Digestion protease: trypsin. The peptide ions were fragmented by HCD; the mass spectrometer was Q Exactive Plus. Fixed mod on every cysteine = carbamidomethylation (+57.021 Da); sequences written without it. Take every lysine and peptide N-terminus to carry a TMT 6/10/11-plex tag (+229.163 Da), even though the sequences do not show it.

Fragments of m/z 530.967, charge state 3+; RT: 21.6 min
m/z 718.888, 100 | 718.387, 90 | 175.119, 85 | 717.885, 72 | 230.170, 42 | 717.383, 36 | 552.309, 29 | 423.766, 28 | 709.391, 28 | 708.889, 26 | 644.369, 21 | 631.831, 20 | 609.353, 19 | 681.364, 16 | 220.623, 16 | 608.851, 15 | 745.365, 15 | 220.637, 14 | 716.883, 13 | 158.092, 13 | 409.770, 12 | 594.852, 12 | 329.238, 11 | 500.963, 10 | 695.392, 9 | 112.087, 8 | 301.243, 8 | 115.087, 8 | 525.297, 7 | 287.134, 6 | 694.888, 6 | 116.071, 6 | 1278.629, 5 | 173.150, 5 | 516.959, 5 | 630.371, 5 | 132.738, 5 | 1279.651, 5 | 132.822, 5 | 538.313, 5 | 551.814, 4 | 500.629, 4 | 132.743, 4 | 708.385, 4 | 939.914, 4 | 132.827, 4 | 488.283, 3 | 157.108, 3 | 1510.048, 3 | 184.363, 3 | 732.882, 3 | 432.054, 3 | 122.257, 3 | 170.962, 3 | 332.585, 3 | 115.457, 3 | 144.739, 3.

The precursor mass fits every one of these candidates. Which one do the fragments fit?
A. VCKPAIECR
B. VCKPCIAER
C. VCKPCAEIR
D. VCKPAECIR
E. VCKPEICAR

(B)
A count of matched b and y ions gives 7 for A, 11 for B, 9 for C, 7 for D and 7 for E.

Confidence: almost certain, 99%
Annotation:
- 175.12: y1
- 488.28: y4
- 745.37: y6
- 551.81: y7^2
- 631.83: y8^2
- 329.24: b1
- 423.77: b3^2
- 552.31: b5^2
- 608.85: b6^2
- 644.37: b7^2
- 708.89: b8^2
- 157.11: y1-H2O
- 158.09: y1-NH3
- 287.13: y2-NH3
- 301.24: a1
- 112.09: R-NH3 immonium
- 230.17: intact tag
- 609.35: b6^2 isotope
- 709.39: b8^2 isotope